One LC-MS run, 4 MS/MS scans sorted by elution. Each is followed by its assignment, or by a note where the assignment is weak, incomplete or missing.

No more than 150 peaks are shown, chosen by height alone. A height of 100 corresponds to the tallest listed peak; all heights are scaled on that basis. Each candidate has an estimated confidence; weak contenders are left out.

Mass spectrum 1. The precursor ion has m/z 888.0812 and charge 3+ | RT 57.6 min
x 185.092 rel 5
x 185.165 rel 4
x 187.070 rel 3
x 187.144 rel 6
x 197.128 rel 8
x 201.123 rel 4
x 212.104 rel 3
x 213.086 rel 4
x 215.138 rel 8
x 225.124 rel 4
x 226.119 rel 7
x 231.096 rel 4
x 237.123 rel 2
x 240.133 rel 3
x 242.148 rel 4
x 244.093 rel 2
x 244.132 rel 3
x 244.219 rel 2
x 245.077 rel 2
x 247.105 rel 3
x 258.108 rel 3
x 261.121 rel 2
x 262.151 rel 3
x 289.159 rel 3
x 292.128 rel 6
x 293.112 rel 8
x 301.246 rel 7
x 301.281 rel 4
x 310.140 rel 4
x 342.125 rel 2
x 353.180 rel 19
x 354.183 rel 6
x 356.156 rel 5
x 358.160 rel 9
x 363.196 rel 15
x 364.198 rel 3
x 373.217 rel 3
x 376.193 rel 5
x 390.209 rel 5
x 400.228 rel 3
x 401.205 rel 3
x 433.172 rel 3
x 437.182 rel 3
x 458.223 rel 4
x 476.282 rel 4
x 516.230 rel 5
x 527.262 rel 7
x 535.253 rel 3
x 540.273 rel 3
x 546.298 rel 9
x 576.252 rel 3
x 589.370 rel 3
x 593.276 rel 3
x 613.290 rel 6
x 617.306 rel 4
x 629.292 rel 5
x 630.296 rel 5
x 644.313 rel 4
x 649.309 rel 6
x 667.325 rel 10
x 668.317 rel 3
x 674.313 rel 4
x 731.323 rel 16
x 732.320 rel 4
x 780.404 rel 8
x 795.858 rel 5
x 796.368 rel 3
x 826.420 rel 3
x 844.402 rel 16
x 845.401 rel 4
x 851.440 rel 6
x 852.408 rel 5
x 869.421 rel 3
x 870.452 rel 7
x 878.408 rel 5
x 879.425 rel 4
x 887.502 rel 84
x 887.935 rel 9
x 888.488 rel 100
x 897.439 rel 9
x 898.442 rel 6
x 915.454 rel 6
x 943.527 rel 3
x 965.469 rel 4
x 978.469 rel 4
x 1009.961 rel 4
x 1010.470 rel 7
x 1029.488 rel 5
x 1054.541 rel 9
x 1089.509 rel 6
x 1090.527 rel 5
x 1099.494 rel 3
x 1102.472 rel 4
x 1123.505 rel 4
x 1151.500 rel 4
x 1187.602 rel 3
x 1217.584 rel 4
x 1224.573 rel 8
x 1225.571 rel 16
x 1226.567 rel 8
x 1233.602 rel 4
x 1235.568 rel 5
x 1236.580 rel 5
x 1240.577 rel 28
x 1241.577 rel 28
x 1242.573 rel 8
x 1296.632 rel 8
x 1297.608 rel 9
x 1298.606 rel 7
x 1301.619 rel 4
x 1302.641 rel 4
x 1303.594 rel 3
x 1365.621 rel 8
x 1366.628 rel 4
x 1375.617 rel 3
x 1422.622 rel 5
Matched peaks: none
Interpretation: unassigned

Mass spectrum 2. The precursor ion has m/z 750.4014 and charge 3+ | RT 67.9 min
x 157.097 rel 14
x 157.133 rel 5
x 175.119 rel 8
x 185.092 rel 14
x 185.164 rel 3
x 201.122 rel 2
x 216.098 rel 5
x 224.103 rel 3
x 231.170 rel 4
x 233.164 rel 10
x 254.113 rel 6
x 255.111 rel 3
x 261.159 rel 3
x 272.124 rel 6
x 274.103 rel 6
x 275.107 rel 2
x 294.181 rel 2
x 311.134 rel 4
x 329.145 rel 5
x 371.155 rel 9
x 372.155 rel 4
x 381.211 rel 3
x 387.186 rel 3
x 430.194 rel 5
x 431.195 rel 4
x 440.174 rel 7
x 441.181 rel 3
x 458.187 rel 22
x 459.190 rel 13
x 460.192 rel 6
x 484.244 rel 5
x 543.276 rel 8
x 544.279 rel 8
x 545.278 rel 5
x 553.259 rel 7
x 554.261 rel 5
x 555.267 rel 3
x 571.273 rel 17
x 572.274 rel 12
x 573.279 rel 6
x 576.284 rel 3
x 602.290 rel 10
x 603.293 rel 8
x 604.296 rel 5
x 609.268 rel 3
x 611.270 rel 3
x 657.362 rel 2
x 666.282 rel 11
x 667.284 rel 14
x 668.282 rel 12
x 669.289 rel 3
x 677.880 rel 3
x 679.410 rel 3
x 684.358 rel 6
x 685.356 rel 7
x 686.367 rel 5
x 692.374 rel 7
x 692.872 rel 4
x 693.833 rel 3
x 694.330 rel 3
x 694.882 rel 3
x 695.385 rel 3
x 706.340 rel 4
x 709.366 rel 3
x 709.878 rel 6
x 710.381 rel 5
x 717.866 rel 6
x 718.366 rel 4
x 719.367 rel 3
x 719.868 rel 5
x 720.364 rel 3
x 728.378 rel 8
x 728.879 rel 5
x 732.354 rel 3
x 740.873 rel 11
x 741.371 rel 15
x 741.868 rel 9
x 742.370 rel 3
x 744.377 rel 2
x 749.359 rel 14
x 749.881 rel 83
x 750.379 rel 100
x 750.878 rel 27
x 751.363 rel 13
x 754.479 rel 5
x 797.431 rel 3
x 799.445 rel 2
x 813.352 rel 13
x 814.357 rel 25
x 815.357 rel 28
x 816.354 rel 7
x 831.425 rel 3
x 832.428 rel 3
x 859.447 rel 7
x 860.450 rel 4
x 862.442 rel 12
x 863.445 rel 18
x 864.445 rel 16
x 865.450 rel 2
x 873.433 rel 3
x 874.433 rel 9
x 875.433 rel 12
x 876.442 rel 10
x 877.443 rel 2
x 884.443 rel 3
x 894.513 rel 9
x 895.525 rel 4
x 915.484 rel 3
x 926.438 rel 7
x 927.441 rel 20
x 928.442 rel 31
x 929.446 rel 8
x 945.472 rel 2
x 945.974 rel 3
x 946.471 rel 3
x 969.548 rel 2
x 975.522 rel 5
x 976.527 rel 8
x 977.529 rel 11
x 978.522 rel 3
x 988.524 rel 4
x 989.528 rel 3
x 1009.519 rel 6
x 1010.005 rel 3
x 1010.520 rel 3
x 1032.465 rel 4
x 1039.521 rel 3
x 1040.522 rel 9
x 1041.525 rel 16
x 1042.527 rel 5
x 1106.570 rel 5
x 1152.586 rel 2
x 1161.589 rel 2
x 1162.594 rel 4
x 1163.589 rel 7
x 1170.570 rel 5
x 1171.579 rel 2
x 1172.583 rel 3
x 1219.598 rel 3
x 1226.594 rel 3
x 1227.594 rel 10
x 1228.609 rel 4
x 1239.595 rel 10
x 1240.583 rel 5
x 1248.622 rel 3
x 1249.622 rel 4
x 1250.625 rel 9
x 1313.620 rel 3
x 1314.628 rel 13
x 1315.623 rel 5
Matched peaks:
y2 +VL	231.170
b7	754.479
b17++	945.472
b18++ +Q	1009.519
precursor-NH3+++	744.377
b17++ isotope	945.974
b17++ 2nd isotope	946.471
Interpretation: LKKIDGVSQVETQTM[+15.9949]TNQVL selected as M+1 - 40%

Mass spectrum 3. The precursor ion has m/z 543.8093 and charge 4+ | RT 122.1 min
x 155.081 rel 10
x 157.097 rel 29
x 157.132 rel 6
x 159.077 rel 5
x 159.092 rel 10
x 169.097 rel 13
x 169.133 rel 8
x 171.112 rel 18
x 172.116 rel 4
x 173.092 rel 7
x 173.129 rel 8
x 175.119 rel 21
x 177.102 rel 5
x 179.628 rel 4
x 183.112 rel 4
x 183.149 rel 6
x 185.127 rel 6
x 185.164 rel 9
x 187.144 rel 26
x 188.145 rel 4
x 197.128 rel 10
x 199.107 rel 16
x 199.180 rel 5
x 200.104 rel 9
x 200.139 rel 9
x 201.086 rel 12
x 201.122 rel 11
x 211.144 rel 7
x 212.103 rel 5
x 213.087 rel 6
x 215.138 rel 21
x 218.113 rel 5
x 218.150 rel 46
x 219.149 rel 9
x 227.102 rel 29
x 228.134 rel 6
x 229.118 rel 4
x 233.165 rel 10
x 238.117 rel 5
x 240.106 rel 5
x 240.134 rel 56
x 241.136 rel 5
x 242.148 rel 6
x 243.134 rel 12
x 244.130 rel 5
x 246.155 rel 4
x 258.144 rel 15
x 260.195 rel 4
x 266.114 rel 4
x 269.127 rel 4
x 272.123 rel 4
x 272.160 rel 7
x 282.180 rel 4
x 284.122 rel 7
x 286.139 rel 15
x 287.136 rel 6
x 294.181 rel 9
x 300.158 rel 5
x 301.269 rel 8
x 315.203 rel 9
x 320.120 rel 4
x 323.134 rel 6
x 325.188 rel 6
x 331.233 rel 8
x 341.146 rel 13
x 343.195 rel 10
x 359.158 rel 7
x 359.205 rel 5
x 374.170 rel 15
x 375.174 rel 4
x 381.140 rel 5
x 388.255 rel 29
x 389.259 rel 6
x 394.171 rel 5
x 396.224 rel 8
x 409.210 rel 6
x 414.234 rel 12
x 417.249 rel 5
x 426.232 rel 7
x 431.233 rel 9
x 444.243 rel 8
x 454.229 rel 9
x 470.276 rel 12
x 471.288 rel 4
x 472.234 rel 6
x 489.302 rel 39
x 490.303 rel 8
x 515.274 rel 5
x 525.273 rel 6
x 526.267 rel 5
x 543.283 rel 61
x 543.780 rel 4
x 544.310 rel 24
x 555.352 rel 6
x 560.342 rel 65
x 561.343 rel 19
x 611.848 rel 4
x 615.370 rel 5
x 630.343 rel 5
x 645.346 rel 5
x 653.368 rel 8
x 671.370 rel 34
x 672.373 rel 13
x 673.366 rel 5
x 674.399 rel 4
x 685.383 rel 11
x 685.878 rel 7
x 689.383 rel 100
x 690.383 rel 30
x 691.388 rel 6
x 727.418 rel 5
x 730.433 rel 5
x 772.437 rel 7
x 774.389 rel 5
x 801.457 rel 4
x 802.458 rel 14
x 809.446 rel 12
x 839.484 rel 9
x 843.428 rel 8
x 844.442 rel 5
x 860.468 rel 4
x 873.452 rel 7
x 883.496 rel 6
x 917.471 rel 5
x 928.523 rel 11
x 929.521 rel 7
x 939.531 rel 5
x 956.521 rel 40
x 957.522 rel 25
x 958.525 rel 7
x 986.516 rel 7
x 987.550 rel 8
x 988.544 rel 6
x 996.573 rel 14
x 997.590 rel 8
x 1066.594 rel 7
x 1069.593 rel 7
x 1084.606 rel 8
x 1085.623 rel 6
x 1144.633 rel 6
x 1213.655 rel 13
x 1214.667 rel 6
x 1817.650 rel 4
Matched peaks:
y2 +AK	218.150
y3 +I	331.233
y4 +G	388.255
y5 +T	489.302
y6 +A	560.342
y7 +E	689.383
y8 +I	802.458
b2 +GV	157.097
b3 +E	286.139
b4 +K	414.234
b8	883.496
b11++ +LPE	611.848
b12++ +F	685.383
y2-H2O	200.139
y2-NH3	201.122
y5-H2O	471.288
y6-NH3++	272.160
y7-H2O	671.370
b4-H2O	396.224
b4-NH3++	199.107
a3	258.144
int GIA	242.148
int ATGI	343.195
int EATG	359.158
int PEF	374.170
int KPPF	470.276
int PEF isotope	375.174
y4 isotope	389.259
y5 isotope	490.303
y6 isotope	561.343
y7-H2O isotope	672.373
y7 isotope	690.383
y7 2nd isotope	691.388
Interpretation: GVEKPPFKLPEFIEATGIAK selected as M+1 - 99%

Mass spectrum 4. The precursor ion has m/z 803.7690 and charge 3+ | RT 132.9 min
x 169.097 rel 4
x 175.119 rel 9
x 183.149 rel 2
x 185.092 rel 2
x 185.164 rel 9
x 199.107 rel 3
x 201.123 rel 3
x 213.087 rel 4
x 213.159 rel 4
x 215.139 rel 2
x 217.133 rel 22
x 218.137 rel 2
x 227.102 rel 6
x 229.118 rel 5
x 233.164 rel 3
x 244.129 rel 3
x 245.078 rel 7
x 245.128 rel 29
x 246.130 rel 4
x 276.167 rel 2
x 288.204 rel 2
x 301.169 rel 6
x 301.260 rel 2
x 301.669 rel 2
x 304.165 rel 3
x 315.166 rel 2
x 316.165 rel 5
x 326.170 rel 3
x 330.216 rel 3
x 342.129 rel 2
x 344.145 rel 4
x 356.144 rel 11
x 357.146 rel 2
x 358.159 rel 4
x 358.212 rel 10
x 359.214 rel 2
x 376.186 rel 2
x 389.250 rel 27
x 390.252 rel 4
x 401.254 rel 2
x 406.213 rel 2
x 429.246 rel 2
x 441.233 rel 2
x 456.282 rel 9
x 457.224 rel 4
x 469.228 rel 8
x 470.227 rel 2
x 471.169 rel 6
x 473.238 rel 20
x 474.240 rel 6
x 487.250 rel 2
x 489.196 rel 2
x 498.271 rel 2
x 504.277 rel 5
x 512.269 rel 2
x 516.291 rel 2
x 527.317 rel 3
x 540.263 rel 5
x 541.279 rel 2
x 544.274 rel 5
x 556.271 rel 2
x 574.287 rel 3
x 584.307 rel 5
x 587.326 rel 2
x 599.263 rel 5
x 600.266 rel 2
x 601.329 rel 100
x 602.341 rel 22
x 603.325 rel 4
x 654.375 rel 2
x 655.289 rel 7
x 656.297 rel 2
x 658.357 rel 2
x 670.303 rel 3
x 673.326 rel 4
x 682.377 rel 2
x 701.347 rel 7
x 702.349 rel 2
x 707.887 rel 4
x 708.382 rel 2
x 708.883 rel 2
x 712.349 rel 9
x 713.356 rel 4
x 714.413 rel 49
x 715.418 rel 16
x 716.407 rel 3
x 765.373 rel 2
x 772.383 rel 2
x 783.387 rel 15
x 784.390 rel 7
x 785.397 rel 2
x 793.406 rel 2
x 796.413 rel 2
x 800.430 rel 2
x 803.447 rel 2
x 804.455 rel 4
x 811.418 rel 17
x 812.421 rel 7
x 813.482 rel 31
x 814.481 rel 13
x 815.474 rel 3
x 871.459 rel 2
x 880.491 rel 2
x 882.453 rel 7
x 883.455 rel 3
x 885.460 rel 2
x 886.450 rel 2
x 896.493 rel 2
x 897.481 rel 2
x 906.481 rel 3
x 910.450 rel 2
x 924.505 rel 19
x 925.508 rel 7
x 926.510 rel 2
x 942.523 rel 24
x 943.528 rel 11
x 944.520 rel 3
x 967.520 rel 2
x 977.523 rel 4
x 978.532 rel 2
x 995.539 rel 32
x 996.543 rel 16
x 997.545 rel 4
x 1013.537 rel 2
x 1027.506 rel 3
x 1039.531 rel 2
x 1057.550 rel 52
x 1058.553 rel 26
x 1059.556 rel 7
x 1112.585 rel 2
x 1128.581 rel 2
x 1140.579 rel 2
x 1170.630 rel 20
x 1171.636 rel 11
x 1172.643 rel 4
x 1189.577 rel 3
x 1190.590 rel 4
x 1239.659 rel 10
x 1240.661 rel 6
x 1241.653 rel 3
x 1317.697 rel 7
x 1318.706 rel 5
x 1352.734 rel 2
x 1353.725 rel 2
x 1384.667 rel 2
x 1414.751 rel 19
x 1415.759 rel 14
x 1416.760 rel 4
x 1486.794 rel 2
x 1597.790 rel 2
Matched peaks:
y1 +R	175.119
y2 +I	288.204
y10	1170.630
y11 +F	1317.697
y12 +P	1414.751
y12++	707.887
y17++	977.523
b2 +LV	213.159
b4 +KD	456.282
b6 +PE	682.377
b7 +E	811.418
b7++	406.213
b8 +I	924.505
b9 +A	995.539
b9++	498.271
b11 +PF	1239.659
b7-H2O	793.406
b8-H2O	906.481
b16-NH3++	882.453
a2	185.164
int APF	316.165
int DPE	342.129
int PEE	356.144
int EEV	358.159
int IAPF	429.246
int VLP[+15.9949]D	441.233
int PEEI	469.228
int KDPE	470.227
int DPEE	471.169
int PEEIA	540.263
int PEE isotope	357.146
b7 isotope	812.421
b8 isotope	925.508
b8 2nd isotope	926.510
b9 isotope	996.543
b9 2nd isotope	997.545
y10 isotope	1171.636
y10 2nd isotope	1172.643
b11 isotope	1240.661
y11 isotope	1318.706
y12 isotope	1415.759
y12 2nd isotope	1416.760
Interpretation: LVKDPEEIAPFAEEVLP[+15.9949]DLIR - 35%

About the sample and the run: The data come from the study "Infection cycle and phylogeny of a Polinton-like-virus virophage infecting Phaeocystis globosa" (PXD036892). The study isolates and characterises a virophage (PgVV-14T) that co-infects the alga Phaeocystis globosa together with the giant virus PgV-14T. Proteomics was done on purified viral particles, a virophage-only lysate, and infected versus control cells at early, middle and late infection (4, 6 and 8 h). Conditions of this sample: method: Q Exactive HF. The protease used was trypsin. Fragmented by HCD.